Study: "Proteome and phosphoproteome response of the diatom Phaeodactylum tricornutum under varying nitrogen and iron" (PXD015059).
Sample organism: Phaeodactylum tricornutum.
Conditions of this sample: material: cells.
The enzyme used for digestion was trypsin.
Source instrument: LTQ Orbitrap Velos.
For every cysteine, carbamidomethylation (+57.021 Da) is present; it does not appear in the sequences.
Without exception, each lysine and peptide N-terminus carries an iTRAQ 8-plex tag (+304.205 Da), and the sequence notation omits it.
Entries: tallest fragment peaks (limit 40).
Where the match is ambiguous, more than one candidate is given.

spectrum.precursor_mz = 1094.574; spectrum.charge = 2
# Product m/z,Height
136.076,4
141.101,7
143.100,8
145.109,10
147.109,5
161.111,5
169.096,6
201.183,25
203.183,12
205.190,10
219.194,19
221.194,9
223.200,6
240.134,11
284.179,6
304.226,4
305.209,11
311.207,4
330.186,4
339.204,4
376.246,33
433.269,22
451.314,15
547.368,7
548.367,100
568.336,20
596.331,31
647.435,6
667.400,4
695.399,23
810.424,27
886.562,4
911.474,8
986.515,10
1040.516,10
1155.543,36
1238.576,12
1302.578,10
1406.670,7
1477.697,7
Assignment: AGYVDTEDM[Oxidation]PAAVPK, probability 99%
Calculated monoisotopic mass: 2187.1343 Da
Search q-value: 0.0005
From protein: Uncharacterized protein (PHATRDRAFT_54686, B7G2A6)
Protein positions: 840-854
Organism: Phaeodactylum tricornutum
Neutral mass: 2187.133 Da
Order taken from the database: P10-A12
Explained peaks:
mz,ion
451.314,y1
548.367,y2
647.435,y3
886.562,y6
376.246,b1
433.269,b2
596.331,b3
695.399,b4
810.424,b5
911.474,b6
1040.516,b7
1155.543,b8
1302.578,b9
1238.576,b9-CH4SO
1406.670,b11-CH4SO
1477.697,b12-CH4SO
568.336,a3
667.400,a4
141.101,PA-CO internal
169.096,PA internal
240.134,PAA internal
136.076,immonium Y
305.209,whole tag